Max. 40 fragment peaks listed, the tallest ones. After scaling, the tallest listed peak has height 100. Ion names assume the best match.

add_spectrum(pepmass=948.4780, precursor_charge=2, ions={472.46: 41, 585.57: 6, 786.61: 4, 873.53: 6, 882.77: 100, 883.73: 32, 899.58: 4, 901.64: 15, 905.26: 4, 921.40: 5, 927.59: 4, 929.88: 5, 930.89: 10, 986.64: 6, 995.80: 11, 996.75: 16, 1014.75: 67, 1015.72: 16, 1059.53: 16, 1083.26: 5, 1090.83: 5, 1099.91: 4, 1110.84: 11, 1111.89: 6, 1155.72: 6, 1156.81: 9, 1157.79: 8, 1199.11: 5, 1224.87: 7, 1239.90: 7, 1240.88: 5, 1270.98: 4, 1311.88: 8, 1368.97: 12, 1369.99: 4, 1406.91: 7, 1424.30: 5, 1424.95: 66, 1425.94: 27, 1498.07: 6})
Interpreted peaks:
y4 472.46
y5 +I 585.57
y8 +PEA 882.77
y9 +I 995.80
y10 +D 1110.84
y11 +E 1239.90
y12 +E 1368.97
y13 +E 1498.07
b7 786.61
b8 +D 901.64
b9 +I 1014.75
b12 +PEA 1311.88
b13 +I 1424.95
b9-H2O 996.75
b13-H2O 1406.91
a9 986.64
y8 M+1 883.73
b9 M+1 1015.72
y12 M+1 1369.99
b13 M+1 1425.94
First choice: DGLLEEEDIPEAIPVEK - 0.99
Formula: C83H134N18O32; Calculated monoisotopic mass: 1894.9412 Da; Error: +0.2 ppm; Explained intensity: 79%; Bonds covered: 8 of 16; Residues whose order the peaks leave open: D1-L4, P10-A12, P14-K17

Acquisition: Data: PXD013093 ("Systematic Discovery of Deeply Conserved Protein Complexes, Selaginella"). The specimen is from Selaginella moellendorffii. Sample details: run type: fraction series; material: green tissue; extract: native protein extract, size exclusion chromatography; fraction: SEC fraction 20. Digested with trypsin. The measurements were made on Orbitrap Fusion Lumos. MS2 resolution: low (0.5 m/z tolerance).